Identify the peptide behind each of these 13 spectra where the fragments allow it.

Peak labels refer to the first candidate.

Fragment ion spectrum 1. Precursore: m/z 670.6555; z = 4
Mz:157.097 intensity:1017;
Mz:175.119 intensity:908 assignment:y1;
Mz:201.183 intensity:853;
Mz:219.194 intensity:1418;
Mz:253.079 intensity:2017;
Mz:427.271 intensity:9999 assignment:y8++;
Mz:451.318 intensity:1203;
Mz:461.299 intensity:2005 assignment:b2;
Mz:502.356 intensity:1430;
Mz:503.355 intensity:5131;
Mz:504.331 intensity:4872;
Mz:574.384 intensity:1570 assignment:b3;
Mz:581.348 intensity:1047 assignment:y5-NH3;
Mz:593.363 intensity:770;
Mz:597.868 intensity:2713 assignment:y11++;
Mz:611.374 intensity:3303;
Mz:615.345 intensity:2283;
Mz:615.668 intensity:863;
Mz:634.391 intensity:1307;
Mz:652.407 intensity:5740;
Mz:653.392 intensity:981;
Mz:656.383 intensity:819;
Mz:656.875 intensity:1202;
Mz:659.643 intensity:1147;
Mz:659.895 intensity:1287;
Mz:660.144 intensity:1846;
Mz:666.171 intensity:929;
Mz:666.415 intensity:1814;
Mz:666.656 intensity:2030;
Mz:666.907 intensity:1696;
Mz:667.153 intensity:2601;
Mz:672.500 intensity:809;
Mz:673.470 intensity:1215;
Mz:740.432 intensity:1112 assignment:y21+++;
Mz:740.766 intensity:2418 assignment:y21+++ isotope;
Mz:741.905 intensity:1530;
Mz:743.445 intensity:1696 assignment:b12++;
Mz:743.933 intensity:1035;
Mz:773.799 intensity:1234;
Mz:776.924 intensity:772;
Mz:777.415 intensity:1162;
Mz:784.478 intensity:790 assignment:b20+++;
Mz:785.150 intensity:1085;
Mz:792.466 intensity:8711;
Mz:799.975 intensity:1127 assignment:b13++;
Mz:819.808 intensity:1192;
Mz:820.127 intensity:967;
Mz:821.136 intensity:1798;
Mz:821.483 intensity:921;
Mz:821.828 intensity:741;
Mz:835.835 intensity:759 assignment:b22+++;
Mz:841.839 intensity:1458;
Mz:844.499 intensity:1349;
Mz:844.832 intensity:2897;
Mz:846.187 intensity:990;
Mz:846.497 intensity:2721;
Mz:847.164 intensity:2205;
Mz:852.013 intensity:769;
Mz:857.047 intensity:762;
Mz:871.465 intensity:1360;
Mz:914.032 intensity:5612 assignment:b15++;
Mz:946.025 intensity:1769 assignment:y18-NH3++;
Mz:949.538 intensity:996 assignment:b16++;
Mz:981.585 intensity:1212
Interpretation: [+304.2054]-GVIVVGATNRVDILDAALLRPGR
Posterior probability: 0.70
Alternative assignments: n/a

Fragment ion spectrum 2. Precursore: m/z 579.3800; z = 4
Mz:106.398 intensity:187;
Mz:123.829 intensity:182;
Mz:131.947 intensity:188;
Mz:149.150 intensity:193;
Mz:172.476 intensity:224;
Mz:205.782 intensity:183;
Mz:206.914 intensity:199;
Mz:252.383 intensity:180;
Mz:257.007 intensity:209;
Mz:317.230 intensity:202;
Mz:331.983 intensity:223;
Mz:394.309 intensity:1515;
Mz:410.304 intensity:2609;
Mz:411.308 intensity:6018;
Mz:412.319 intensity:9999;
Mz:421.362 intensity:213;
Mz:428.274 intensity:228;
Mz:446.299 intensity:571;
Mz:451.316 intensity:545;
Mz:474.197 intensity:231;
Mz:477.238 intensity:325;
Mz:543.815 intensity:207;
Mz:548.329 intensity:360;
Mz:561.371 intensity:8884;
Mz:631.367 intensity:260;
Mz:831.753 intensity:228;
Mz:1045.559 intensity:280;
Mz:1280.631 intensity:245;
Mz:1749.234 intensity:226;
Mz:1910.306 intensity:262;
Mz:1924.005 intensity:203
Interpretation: none found

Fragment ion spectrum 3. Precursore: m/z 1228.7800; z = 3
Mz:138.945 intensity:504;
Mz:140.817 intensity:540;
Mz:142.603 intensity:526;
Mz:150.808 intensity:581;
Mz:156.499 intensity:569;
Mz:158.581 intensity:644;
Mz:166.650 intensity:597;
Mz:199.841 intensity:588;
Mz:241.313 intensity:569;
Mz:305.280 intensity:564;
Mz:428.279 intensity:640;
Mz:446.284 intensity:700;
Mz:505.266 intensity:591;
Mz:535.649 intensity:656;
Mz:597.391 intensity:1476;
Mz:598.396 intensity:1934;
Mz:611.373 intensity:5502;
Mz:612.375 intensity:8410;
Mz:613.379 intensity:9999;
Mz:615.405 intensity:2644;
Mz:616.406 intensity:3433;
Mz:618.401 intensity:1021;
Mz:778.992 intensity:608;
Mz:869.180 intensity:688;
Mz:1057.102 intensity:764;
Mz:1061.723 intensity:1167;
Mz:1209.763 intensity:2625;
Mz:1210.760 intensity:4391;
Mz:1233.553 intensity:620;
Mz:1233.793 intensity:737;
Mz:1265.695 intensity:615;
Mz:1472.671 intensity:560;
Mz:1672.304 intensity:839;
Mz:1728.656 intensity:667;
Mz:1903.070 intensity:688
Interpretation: unknown

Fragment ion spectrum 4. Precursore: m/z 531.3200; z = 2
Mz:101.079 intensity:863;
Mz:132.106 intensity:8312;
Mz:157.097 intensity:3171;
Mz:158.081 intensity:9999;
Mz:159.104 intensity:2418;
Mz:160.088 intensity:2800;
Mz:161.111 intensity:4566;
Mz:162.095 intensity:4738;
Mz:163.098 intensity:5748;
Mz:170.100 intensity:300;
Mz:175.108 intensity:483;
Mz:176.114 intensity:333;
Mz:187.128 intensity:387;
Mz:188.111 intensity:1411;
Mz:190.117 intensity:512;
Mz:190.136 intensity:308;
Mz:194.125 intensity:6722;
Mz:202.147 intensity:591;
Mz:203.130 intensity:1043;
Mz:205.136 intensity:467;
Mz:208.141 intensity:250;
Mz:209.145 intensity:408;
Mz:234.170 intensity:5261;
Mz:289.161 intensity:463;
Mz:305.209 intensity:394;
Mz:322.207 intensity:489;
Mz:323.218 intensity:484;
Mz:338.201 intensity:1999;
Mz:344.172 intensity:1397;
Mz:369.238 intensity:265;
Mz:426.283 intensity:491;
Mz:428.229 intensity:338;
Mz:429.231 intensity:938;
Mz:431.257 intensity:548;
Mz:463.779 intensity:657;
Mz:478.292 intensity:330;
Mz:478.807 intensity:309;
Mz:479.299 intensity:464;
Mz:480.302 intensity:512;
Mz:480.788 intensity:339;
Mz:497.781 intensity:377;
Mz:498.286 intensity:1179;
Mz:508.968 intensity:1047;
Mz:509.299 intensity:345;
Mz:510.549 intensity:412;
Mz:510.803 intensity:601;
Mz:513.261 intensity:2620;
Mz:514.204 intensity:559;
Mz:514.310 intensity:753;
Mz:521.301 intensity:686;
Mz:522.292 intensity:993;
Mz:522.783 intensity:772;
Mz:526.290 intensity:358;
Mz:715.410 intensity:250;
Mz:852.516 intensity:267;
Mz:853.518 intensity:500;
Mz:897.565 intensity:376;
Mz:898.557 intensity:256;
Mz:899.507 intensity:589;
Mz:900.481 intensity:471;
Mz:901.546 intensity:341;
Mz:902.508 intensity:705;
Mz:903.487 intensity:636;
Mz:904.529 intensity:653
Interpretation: no confident match

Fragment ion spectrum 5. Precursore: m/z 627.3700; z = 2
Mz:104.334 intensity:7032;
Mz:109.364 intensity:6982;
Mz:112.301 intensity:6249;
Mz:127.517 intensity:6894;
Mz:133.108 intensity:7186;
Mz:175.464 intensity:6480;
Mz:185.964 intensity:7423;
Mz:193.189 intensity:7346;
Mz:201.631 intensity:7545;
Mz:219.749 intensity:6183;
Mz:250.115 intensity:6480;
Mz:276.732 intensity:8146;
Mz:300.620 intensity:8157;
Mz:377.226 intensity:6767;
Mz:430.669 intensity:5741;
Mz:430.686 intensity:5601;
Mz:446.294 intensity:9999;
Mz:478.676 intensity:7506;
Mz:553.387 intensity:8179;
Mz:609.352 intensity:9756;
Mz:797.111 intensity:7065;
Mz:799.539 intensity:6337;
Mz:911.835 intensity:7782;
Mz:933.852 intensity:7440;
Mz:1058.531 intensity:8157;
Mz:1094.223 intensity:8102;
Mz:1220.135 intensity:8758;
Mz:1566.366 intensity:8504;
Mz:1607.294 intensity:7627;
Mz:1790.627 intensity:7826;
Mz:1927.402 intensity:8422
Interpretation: no confident match

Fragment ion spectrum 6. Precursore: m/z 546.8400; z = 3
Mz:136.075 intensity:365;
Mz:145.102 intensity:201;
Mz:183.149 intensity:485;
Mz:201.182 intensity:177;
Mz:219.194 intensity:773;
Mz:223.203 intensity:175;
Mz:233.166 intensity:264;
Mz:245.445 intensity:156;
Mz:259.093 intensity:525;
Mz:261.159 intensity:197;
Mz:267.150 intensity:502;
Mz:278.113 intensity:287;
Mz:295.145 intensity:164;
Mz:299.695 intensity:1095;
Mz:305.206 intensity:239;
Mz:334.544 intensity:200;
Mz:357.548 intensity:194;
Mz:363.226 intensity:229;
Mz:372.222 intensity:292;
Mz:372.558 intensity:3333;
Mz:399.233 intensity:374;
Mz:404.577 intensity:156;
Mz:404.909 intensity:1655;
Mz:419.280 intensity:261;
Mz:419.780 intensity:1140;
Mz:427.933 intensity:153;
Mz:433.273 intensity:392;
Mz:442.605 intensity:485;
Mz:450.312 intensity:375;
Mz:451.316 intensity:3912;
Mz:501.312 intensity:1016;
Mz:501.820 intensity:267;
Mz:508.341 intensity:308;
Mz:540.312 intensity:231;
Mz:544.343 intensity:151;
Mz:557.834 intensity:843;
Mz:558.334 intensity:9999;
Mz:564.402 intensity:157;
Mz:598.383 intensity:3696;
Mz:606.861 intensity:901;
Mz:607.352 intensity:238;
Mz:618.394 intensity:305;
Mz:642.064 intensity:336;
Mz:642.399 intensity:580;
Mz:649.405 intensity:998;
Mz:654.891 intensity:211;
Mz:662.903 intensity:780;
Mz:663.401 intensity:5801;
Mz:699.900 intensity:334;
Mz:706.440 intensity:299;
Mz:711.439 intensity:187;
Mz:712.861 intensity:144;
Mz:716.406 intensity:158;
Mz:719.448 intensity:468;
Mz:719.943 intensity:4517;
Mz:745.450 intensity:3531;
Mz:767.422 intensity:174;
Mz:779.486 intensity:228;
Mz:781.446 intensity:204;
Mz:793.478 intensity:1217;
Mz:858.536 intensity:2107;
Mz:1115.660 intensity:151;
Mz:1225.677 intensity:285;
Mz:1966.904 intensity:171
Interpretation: unidentified

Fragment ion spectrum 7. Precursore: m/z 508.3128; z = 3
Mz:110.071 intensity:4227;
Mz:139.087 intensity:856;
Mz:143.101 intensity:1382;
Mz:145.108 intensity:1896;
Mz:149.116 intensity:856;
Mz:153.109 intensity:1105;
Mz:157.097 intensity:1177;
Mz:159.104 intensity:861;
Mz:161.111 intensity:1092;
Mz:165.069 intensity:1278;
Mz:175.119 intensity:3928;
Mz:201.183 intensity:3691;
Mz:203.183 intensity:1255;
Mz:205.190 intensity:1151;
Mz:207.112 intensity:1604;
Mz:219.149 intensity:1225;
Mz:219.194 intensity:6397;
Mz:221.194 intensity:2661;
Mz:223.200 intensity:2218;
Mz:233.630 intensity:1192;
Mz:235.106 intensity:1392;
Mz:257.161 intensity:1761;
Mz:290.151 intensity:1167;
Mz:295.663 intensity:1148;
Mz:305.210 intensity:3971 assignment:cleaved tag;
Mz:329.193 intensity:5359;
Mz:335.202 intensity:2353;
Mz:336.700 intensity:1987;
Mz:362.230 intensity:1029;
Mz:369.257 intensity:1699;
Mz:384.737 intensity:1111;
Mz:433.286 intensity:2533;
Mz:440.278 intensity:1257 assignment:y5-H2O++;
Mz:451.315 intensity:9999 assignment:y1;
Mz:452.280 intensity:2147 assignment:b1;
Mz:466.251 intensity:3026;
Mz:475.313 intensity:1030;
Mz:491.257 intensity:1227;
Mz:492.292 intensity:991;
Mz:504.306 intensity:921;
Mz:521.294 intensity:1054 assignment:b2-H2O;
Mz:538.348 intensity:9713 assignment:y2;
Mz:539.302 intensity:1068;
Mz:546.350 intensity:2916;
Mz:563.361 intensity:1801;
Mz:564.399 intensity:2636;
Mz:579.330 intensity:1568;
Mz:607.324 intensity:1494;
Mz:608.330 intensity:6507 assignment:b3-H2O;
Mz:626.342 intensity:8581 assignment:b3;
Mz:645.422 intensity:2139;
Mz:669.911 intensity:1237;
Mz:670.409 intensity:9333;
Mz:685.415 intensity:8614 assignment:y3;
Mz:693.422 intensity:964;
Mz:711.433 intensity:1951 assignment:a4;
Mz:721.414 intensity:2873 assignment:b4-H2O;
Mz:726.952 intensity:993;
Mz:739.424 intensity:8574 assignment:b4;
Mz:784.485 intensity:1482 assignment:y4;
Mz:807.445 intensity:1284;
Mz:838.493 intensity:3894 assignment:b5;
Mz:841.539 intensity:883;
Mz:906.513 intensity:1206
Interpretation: [+304.2054]-FSSLVFSK[+304.2054]
Posterior probability: 0.90
Alternative assignments: n/a
Molecular formula: C58[13C]14H115N15[15N]2O18

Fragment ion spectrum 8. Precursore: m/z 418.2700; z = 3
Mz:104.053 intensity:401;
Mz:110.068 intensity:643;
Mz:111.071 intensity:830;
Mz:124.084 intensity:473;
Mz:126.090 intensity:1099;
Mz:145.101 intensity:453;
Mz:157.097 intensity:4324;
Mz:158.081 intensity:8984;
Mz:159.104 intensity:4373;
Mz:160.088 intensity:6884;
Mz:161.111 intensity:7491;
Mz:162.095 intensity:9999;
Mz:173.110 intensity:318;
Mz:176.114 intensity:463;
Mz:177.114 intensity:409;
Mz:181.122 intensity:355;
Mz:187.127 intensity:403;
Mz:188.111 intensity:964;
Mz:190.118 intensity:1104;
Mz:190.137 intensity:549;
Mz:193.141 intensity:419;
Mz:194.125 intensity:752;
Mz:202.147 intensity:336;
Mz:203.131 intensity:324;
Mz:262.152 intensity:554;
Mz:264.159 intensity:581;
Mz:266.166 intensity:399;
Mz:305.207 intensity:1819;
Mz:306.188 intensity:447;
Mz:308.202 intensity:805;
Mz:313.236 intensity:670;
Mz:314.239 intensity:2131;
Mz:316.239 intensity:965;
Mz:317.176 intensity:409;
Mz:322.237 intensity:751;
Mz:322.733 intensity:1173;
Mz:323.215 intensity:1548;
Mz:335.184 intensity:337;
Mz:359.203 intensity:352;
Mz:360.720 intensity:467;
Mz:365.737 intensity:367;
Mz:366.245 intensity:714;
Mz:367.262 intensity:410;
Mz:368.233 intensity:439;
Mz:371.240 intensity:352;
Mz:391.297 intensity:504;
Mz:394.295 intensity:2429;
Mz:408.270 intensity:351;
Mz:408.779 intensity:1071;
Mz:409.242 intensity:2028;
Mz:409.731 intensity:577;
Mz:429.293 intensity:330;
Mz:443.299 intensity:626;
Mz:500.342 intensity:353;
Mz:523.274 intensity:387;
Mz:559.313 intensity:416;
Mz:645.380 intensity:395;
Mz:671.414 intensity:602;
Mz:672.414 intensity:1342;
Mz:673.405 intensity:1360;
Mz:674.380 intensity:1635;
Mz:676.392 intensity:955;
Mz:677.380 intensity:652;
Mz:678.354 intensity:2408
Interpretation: not identified

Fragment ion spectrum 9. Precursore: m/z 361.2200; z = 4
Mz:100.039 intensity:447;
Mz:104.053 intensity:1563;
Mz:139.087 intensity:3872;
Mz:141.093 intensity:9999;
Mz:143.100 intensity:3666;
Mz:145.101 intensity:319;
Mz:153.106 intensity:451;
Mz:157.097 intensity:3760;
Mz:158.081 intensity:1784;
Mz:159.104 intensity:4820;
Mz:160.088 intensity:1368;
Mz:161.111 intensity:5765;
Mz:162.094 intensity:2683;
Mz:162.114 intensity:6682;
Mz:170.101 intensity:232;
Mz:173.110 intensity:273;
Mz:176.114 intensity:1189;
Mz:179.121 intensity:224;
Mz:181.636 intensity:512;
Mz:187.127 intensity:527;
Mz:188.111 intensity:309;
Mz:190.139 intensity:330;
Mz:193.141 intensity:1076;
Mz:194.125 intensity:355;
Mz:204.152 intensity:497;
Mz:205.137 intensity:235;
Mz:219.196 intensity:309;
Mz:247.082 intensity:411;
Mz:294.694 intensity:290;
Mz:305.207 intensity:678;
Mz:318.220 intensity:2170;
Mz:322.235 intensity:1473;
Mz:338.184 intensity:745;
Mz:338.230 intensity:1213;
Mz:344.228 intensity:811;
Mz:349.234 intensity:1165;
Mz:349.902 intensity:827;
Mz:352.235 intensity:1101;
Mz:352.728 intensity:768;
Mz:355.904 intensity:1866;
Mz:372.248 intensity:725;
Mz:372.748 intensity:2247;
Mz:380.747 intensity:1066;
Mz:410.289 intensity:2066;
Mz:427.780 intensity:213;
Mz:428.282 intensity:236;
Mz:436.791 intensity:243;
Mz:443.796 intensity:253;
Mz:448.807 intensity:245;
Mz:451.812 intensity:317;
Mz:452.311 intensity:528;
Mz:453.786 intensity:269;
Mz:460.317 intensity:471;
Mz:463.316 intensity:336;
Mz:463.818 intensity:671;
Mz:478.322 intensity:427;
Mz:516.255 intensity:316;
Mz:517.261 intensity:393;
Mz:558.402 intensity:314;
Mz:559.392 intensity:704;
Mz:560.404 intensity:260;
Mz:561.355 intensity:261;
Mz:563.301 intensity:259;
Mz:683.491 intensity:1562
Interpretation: no peptide assigned

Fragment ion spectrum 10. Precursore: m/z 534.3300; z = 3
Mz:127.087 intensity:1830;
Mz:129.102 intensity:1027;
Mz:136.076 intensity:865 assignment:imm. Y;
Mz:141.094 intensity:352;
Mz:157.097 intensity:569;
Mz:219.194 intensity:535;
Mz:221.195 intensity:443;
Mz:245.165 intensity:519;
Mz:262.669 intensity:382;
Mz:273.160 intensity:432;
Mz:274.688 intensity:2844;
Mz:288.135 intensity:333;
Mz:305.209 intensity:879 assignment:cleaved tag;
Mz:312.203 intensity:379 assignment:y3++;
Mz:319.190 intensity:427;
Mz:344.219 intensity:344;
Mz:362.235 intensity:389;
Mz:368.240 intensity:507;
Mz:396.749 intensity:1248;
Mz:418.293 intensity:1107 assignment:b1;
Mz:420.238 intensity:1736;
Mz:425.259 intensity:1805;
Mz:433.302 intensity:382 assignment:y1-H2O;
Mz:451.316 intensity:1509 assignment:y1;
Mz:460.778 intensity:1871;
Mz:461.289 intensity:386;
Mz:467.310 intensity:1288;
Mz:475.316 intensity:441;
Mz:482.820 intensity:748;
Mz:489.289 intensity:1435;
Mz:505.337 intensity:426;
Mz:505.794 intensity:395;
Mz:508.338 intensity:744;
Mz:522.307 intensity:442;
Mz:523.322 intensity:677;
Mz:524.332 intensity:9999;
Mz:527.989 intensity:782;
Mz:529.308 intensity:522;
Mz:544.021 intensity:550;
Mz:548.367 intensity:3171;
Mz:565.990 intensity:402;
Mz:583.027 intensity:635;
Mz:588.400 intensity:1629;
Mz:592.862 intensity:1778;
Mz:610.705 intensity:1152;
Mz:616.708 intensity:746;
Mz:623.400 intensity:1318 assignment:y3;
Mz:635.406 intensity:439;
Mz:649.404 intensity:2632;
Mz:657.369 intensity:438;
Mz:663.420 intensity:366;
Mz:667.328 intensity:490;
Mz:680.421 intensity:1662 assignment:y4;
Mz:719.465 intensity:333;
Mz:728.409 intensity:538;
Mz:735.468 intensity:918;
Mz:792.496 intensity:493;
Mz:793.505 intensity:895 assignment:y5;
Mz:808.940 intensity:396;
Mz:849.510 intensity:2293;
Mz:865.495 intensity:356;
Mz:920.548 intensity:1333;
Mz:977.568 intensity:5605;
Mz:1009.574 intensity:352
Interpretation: [+304.2054]-LYINLGTAK[+304.2054]
Posterior probability: 0.50
Alternative assignments: n/a

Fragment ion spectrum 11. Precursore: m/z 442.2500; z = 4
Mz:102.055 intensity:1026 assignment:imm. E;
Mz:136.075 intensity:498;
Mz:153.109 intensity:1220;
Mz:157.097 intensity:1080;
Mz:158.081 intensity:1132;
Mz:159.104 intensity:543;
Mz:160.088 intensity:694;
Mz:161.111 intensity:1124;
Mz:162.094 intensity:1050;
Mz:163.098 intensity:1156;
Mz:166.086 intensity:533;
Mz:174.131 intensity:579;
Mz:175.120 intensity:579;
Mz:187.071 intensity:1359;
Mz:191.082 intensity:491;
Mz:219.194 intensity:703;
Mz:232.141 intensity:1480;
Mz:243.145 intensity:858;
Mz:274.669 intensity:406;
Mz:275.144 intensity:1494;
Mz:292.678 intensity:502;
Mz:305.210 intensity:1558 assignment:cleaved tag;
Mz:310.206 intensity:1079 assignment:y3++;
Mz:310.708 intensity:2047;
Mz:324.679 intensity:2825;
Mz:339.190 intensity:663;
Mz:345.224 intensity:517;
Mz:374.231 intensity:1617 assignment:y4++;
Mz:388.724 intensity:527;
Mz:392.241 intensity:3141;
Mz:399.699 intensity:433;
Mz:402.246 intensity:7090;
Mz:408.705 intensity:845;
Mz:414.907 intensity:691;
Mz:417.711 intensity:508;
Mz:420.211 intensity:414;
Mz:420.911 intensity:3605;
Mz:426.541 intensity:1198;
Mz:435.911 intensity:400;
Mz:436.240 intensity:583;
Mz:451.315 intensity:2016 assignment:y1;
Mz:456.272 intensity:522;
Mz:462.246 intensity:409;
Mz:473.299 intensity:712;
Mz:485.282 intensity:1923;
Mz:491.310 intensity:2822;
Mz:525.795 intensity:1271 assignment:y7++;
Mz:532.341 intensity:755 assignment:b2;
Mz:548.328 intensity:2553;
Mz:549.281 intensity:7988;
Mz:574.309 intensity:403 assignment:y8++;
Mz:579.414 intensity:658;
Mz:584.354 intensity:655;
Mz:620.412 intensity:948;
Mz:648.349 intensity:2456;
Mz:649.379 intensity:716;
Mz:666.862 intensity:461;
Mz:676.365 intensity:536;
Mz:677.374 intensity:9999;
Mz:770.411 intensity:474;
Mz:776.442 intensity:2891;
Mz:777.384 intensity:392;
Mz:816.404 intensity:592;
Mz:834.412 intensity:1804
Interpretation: [+304.2054]-NLSPESSQPAK[+304.2054]
Posterior probability: 0.40
Alternative assignments: n/a

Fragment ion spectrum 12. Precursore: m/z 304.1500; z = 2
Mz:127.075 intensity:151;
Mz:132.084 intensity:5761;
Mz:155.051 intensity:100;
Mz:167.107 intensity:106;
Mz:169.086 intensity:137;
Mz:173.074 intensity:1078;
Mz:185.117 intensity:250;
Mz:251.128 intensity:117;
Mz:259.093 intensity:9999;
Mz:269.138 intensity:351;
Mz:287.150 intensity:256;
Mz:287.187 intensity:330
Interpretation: unknown

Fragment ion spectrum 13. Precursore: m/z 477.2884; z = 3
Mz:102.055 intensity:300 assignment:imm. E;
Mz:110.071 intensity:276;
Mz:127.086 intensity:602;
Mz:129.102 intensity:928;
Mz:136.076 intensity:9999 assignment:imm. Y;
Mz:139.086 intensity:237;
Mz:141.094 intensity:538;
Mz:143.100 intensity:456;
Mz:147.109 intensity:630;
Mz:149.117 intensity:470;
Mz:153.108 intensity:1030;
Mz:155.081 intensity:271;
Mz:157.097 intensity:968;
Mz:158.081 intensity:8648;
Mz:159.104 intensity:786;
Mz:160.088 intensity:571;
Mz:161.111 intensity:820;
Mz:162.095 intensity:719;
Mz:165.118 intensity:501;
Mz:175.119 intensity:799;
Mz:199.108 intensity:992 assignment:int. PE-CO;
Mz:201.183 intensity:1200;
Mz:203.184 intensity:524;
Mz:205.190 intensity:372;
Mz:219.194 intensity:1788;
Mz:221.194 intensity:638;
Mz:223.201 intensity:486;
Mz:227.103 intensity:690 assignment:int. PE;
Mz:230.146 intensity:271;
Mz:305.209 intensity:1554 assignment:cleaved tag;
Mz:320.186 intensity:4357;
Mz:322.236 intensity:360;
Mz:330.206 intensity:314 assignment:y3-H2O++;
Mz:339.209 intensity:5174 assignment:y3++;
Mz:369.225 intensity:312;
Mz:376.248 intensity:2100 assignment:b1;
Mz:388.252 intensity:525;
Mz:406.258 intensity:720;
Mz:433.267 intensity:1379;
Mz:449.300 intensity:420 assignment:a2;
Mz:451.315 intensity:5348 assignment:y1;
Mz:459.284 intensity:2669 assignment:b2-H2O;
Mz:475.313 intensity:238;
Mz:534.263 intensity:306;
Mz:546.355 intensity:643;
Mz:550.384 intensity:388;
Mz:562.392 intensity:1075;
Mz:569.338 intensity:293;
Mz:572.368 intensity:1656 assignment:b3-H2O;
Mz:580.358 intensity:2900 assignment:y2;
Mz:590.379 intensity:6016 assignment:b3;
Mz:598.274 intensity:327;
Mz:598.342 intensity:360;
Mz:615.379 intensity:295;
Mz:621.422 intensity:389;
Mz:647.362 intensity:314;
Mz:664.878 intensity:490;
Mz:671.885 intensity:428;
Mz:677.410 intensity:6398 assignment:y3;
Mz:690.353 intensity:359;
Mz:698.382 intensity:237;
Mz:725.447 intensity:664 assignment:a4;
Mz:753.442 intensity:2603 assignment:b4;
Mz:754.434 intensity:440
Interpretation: [+304.2054]-ATLYPEK[+304.2054]
Posterior probability: 0.75
Alternative assignments: n/a

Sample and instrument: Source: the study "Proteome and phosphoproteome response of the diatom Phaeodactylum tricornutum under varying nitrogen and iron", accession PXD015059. The material is from Phaeodactylum tricornutum. The proteins were cleaved with trypsin. Instrument: LTQ Orbitrap Velos.